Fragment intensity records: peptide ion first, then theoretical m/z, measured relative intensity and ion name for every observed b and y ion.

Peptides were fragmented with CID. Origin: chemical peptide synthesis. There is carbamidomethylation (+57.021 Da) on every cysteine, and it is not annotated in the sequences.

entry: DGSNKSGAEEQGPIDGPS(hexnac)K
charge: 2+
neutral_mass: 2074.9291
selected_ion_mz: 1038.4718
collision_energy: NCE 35
mz: [502.226, 589.258, 591.298, 706.325, 717.316, 771.837, 846.359, 851.910, 908.932, 916.462, 952.448, 973.484, 975.401, 980.958, 1101.542, 1103.460, 1160.481, 1230.585, 1359.627, 1370.618, 1485.645, 1487.686, 1542.667, 1574.718]
int: [2, 3, 22, 2, 2, 2, 7, 2, 2, 3, 4, 6, 7, 32, 2, 9, 3, 5, 2, 11, 100, 6, 2, 5]
assignment: ["b5+", "b6+", "y4+", "y5+", "b8+", "b16++", "b9+", "y15++", "y16++", "y7+", "y17++", "y8+", "b10+", "y18++", "y9+", "b11+", "b12+", "y10+", "y11+", "b14+", "b15+", "y13+", "b16+", "y14+"]

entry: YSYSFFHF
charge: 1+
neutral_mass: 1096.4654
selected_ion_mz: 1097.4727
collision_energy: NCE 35
mz: [414.166, 450.214, 501.198, 597.282, 648.266, 684.314, 795.335, 847.377, 932.394, 934.409]
int: [1, 15, 1, 7, 2, 11, 3, 15, 100, 3]
assignment: ["b3+", "y3+", "b4+", "y4+", "b5+", "y5+", "b6+", "y6+", "b7+", "y7+"]

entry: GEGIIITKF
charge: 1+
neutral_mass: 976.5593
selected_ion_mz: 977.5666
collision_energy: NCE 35
mz: [294.181, 357.177, 395.229, 470.261, 508.313, 583.345, 621.397, 684.393, 734.481, 791.503, 812.488]
int: [8, 34, 77, 96, 82, 100, 46, 99, 5, 75, 96]
assignment: ["y2+", "b4+", "y3+", "b5+", "y4+", "b6+", "y5+", "b7+", "y6+", "y7+", "b8+"]

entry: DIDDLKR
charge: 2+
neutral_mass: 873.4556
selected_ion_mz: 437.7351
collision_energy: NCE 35
mz: [175.119, 229.118, 266.166, 303.214, 323.680, 344.145, 380.222, 416.298, 459.172, 531.325, 572.256, 646.352]
int: [7, 15, 4, 6, 32, 6, 61, 16, 6, 22, 3, 100]
assignment: ["y1+", "b2+", "y4++", "y2+", "y5++", "b3+", "y6++", "y3+", "b4+", "y4+", "b5+", "y5+"]

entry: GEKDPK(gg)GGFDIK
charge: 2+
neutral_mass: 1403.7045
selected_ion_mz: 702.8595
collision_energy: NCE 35
mz: [260.197, 315.166, 375.224, 430.193, 488.267, 522.292, 545.780, 573.265, 579.314, 609.828, 629.807, 636.335, 674.349, 769.384, 826.405, 878.473, 883.427, 975.526, 1030.495, 1090.553, 1145.522, 1218.648, 1258.606]
int: [24, 5, 2, 51, 10, 2, 3, 4, 4, 39, 6, 19, 10, 11, 2, 3, 2, 100, 3, 24, 60, 1, 12]
assignment: ["y2+", "b3+", "y3+", "b4+", "y8++", "y4+", "y9++", "b10++", "y5+", "y10++", "b11++", "y6+", "y11++", "b6+", "b7+", "y7+", "b8+", "y8+", "b9+", "y9+", "b10+", "y10+", "b11+"]